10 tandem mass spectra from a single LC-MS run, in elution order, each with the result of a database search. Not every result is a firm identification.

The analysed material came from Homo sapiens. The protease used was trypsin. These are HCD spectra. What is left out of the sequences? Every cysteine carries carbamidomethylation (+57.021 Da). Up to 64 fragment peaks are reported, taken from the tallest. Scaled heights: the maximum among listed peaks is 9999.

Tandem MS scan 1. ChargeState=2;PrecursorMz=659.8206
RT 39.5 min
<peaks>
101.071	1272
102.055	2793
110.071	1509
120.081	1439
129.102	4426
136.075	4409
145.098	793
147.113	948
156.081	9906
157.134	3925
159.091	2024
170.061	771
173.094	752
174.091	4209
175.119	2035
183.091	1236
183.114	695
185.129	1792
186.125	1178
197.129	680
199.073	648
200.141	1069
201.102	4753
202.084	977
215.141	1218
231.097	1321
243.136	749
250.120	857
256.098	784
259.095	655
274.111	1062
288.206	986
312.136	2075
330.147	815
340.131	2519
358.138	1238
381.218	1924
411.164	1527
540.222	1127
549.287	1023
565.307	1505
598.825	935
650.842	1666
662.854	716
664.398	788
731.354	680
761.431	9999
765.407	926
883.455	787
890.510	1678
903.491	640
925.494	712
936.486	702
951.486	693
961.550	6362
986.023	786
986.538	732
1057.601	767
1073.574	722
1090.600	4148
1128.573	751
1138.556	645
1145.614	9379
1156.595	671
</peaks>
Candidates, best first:
1. [+42.0106]-WEAEPVYVQR, 90%
PTMs: acetylation on the N-terminus
Monoisotopic mass: 1317.6354 Da
Mass error: -6.6 ppm
Bonds covered: 4 of 9
Ions assigned: 761.431 = y6; 201.102 = a1; 136.075 = imm Y; 102.055 = imm E; 340.131 = b2-H2O; 175.119 = y1; 159.091 = imm W; 381.218 = y6++; 411.164 = b3-H2O; 565.307 = y4; 101.071 = imm Q; 358.138 = b2; 330.147 = a2

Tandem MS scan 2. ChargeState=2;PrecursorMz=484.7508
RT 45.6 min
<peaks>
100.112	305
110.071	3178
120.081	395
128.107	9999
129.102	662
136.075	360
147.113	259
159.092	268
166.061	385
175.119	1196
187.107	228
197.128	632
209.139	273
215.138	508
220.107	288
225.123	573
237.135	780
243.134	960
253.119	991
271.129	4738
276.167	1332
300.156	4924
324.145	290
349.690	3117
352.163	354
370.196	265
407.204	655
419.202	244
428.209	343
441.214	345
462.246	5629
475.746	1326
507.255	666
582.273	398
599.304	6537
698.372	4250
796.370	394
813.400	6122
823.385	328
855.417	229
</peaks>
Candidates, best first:
1. [+42.0106]-IDVHWTR, 99%
PTMs: acetylation on the N-terminus
Monoisotopic mass: 967.4876 Da
Mass error: -0.5 ppm
Bonds covered: 6 of 6
Ions assigned: 128.107 = a1; 599.304 = y4; 813.400 = y6; 462.246 = y3; 300.156 = y4++; 271.129 = b2; 698.372 = y5; 110.071 = imm H; 349.690 = y5++; 276.167 = y2; 475.746 = precursor-H2O++; 175.119 = y1; 253.119 = b2-H2O; 243.134 = a2; 237.135 = internal VH; 507.255 = b4; 407.204 = y6++; 582.273 = y4-NH3; 796.370 = y6-NH3; 352.163 = internal DVH; 324.145 = internal HW; 209.139 = internal VH-CO; 159.092 = imm W; 370.196 = b3

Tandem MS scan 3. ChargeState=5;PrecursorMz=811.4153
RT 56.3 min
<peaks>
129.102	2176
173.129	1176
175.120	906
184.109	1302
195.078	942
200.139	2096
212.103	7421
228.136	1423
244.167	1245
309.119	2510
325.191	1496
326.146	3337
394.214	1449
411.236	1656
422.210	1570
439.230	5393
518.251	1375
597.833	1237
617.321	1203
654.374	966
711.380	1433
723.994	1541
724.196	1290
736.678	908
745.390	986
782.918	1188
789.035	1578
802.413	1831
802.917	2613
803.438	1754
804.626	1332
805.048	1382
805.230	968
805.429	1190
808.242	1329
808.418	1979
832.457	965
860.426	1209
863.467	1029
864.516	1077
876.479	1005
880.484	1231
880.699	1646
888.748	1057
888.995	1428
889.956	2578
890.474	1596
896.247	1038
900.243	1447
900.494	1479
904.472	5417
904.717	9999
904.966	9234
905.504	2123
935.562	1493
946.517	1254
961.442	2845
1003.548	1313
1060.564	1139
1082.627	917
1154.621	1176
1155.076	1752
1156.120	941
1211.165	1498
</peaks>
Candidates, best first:
1. NPNLPPETVDSLKNILTSNNIDVKKM[+15.9949]TVTDQVNCPK, 60%
Ions assigned: 212.103 = b2; 439.230 = b4; 326.146 = b3; 961.442 = y8; 309.119 = b3-NH3; 129.102 = y1-H2O; 808.418 = b15-NH3++; 411.236 = a4; 184.109 = a2; 244.167 = y2; 195.078 = b2-NH3

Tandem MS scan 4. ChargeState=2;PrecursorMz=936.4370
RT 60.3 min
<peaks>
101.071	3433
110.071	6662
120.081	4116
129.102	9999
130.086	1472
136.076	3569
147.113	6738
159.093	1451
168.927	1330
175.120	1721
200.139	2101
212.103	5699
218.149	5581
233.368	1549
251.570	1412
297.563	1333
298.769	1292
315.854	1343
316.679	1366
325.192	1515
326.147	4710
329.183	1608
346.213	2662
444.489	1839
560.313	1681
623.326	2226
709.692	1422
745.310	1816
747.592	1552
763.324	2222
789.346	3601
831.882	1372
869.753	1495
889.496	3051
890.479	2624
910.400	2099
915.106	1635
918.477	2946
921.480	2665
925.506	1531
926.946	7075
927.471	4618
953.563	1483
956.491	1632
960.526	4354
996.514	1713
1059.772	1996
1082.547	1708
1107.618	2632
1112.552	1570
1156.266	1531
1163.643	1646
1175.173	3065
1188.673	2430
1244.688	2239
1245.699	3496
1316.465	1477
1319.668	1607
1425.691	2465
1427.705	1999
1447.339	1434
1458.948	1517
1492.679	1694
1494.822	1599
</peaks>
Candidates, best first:
1. QYTSFHFASLEDVQAK picked at isotope +1, 55%
2. Q[+0.9840]YTSFHFASLEDVQAK, 30%
3. QYTSFHFASLEDVQ[+0.9840]AK, 5%
Ions assigned under the best match: 129.102 = y1-H2O; 926.946 = precursor-H2O++; 147.113 = y1; 110.071 = imm H; 218.149 = y2; 120.081 = imm F; 136.076 = imm Y; 101.071 = a1; 346.213 = y3; 200.139 = y2-H2O; 560.313 = y5; 329.183 = y3-NH3; 130.086 = y1-NH3

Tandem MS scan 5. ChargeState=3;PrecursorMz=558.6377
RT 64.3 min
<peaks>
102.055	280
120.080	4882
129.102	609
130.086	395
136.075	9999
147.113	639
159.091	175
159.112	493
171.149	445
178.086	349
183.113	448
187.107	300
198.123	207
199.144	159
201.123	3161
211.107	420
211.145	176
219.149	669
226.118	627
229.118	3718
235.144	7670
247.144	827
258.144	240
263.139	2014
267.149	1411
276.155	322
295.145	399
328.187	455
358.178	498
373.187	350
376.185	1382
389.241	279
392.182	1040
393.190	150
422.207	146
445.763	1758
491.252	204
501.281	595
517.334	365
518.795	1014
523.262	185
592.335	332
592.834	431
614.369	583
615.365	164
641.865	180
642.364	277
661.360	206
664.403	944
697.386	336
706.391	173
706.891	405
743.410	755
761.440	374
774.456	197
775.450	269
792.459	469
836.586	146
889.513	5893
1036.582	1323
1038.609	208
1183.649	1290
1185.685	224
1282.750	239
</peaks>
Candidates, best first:
1. YVEVFFPQFKIEK, 99%
PTMs: none
Monoisotopic mass: 1672.8865 Da
Mass error: +2.9 ppm
Bonds covered: 11 of 12
Ions assigned: 136.075 = imm Y; 235.144 = a2; 889.513 = y7; 120.080 = imm F; 229.118 = internal VE; 201.123 = internal VE-CO; 263.139 = b2; 267.149 = internal FF-CO; 376.185 = internal EVF; 1036.582 = y8; 1183.649 = y9; 392.182 = b3; 518.795 = y8++; 664.403 = y5; 247.144 = internal VF; 743.410 = internal PQFKIE; 219.149 = internal VF-CO; 147.113 = y1; 226.118 = internal PQ; 129.102 = y1-H2O; 501.281 = internal PQFK; 614.369 = internal PQFKI; 358.178 = internal EVF-H2O; 792.459 = y6; 328.187 = internal VEV; 592.834 = y9++ 13C; 211.107 = internal VE-H2O; 295.145 = internal FF; 130.086 = y1-NH3; 517.334 = y4; 373.187 = internal FPQ; 697.386 = y11-H2O++; 592.335 = y9++; 276.155 = y2; 102.055 = imm E; 389.241 = y3; 642.364 = y10++ 13C; 258.144 = y2-H2O; 198.123 = internal PQ-CO; 491.252 = b4; 774.456 = y6-H2O; 641.865 = y10++; 706.391 = y11++

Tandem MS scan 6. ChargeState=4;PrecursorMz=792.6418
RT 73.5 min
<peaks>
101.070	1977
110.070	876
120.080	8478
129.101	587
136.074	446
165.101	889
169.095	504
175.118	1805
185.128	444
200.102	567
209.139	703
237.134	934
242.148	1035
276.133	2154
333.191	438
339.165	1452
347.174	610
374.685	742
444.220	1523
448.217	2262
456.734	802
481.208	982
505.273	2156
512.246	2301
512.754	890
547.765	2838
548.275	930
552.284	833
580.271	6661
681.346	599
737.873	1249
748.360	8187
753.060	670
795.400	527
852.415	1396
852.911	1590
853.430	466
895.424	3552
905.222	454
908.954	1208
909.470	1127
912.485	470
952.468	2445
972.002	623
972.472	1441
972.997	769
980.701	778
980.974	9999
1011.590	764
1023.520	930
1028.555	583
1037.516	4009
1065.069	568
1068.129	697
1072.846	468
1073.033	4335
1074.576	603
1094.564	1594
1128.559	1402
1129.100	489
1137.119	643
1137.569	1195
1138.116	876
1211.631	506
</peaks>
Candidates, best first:
1. HVEDVPAFQALGSLNDLQFFRYN[+0.9840]SKDR, 75%
2. HVEDVPAFQALGSLNDLQ[+0.9840]FFRYNSKDR, 25%
The peaks do not settle the modification site.
Ions assigned under the best match: 980.974 = y16++; 120.080 = imm F; 748.360 = b7; 580.271 = b5; 1073.033 = y18++; 1037.516 = y17++; 895.424 = b8; 547.765 = b10++; 952.468 = y15++; 512.246 = b9++; 448.217 = b8++; 505.273 = y4; 276.133 = internal FQ; 101.070 = imm Q; 175.118 = y1; 852.911 = y13++ 13C; 444.220 = internal PAFQ; 339.165 = b6++; 972.472 = y16-NH3++; 1128.559 = y19-NH3++; 852.415 = y13++; 737.873 = y11++; 908.954 = y14++; 242.148 = internal LQ; 481.208 = b4; 237.134 = b2; 110.070 = imm H; 374.685 = b7++; 209.139 = a2; 200.102 = internal QA; 169.095 = y4+++; 136.074 = imm Y; 185.128 = internal AL

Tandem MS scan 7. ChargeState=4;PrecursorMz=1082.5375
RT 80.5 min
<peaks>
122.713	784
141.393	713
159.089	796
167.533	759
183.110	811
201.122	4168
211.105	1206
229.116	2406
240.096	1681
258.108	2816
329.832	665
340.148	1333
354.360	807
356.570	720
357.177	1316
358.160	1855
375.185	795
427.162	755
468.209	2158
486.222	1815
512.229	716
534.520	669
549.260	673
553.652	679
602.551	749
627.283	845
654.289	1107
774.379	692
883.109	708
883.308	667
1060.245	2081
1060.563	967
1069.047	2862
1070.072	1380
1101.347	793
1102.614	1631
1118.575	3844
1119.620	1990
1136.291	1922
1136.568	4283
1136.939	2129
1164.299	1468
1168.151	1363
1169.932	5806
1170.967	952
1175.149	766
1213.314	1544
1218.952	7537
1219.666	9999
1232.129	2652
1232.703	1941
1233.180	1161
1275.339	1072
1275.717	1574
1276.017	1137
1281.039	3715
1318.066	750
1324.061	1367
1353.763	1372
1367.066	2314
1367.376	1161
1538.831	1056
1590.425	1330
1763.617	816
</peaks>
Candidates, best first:
1. EVEQWFTTQTEELN[+0.9840]KQVVSSSEQLQSYQAEIIELRR, 25%
2. EVEQWFTTQ[+0.9840]TEELNKQVVSSSEQLQSYQAEIIELRR, 20%
3. EVEQWFTTQTEELNKQVVSSSEQLQSYQAEIIELRR picked at isotope +1, 10%
Ions assigned under the best match: 1136.568 = y29+++; 201.122 = a2; 1118.575 = y19++; 1069.047 = y18++; 1232.129 = y21++; 229.116 = b2; 468.209 = b4-H2O; 358.160 = b3; 486.222 = b4; 340.148 = b3-H2O; 357.177 = internal VEQ; 211.105 = b2-H2O; 654.289 = b5-H2O; 159.089 = imm W

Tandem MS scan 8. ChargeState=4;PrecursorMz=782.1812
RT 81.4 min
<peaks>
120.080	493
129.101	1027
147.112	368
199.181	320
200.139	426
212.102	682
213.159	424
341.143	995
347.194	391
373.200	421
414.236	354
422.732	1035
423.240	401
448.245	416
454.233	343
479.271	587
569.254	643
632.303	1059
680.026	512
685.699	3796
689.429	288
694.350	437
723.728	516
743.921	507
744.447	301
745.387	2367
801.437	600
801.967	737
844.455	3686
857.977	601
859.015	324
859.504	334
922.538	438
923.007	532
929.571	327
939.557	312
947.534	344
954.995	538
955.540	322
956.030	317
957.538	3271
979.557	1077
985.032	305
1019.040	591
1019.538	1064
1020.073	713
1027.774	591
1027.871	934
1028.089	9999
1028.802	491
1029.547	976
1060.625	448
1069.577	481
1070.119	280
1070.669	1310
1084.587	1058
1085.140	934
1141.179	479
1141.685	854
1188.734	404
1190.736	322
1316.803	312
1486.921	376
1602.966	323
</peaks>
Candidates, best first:
1. GKDLSMIVLLPNEIDGLQKLEEKLTAEK picked at isotope +1, 70%
2. GKDLSMIVLLPN[+0.9840]EIDGLQKLEEKLTAEK, 15%
Either deamidation, or the instrument picked a heavier isotope.
Ions assigned under the best match: 685.699 = y18+++; 844.455 = b8; 957.538 = b9; 745.387 = b7; 1019.538 = y18-NH3++; 632.303 = b6; 1084.587 = y19++; 422.732 = b8++; 129.101 = y1-H2O; 341.143 = internal PNE; 212.102 = internal PN; 569.254 = internal PNEID; 857.977 = y15++; 801.437 = y14++; 1019.040 = y18-H2O++; 479.271 = b9++; 743.921 = y13++; 213.159 = internal IV; 373.200 = b7++; 448.245 = y4; 347.194 = y3; 147.112 = y1; 414.236 = b4; 689.429 = y6

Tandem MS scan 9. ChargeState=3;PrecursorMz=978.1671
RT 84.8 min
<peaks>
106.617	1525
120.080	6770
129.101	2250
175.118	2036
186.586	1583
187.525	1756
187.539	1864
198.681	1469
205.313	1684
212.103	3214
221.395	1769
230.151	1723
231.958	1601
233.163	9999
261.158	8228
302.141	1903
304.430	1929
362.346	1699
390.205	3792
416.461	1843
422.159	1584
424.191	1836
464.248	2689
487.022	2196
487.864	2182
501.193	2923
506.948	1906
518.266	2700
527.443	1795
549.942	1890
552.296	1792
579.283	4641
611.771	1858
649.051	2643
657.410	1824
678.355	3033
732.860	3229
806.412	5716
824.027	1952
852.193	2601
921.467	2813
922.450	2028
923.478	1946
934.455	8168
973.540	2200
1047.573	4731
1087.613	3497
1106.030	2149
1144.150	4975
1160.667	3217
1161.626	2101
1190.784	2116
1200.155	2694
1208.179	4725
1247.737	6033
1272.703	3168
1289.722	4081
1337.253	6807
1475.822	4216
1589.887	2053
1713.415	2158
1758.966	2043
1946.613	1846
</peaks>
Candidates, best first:
1. FLEQQNQVLQTKWELLQ[+0.9840]QMNVGTR, 20%
2. FLEQQNQVLQTKWELLQQ[+0.9840]MNVGTR, 20%
3. FLEQQNQVLQTKWELLQQMN[+0.9840]VGTR, 20%
The peaks do not settle the modification site.
Ions assigned under the best match: 233.163 = a2; 261.158 = b2; 934.455 = y8; 120.080 = imm F; 390.205 = b3; 518.266 = b4; 175.118 = y1

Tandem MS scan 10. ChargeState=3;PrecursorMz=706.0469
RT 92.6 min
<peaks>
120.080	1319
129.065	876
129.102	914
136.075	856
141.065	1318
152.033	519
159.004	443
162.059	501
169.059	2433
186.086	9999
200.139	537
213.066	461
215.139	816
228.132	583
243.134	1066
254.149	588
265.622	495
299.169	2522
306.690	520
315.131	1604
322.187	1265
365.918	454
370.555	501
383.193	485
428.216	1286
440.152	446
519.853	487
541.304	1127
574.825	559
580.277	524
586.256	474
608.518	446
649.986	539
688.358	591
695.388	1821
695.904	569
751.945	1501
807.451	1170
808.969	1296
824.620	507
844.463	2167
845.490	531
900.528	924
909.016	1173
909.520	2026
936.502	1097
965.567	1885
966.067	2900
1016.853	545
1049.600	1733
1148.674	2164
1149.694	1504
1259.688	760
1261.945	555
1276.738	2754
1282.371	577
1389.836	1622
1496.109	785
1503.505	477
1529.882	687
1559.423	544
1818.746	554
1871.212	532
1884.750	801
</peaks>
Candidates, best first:
1. GQLEANLLQVLEKVEEFR picked at isotope +1, 65%
2. GQLEAN[+0.9840]LLQVLEKVEEFR, 25%
Ions assigned under the best match: 186.086 = b2; 299.169 = b3; 169.059 = b2-NH3; 844.463 = y14++; 695.388 = y11++; 315.131 = internal EAN; 751.945 = y12++; 120.080 = imm F; 808.969 = y13++; 428.216 = b4; 322.187 = y2; 807.451 = y6; 1259.688 = y10-NH3; 574.825 = y9++; 580.277 = y4